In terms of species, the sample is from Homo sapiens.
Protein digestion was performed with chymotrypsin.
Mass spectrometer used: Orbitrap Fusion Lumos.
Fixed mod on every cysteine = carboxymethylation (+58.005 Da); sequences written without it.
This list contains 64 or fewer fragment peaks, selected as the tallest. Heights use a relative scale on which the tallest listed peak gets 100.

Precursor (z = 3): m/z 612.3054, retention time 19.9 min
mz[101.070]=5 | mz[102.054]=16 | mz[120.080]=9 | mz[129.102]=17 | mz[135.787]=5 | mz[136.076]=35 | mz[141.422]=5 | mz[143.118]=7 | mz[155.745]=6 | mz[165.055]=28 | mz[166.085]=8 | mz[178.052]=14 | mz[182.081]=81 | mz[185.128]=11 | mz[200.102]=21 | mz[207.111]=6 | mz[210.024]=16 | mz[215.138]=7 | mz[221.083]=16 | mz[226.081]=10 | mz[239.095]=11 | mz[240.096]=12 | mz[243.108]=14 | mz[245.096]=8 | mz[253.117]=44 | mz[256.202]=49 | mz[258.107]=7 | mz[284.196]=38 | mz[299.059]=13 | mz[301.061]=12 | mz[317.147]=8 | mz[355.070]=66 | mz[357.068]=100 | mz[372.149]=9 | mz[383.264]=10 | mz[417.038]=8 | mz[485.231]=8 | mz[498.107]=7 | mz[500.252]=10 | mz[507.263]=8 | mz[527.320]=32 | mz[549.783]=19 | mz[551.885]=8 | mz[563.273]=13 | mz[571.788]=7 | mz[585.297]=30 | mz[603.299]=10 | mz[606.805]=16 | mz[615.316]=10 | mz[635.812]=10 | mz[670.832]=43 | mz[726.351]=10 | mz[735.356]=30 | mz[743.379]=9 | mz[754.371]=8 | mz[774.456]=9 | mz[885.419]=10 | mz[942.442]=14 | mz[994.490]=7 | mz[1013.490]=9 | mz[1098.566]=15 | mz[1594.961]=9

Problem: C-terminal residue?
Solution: Y (tyrosine).

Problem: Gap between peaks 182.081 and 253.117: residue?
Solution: The match is alanine (A): gap 71.036, residue mass 71.037.

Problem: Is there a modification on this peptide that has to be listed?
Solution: Yes, oxidation on M7.

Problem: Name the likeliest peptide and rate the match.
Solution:
1) AQQKEPM(ox)IGVNQELAY (0.95)

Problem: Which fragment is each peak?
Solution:
* 182.081 = y1
* 253.117 = y2
* 754.371 = y13^2
* 200.102 = b2
* 585.297 = b5
* 500.252 = b9^2
* 1098.566 = b10
* 549.783 = b10^2
* 606.805 = b11^2
* 670.832 = b12^2
* 735.356 = b13^2
* 726.351 = b13-H2O^2
* 372.149 = NQE internal
* 485.231 = NQEL internal
* 101.070 = immonium Q
* 102.054 = immonium E
* 136.076 = immonium Y

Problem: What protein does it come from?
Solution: Alpha-S1-casein (CSN1S1, P02662, Bos taurus), residues 144 to 159.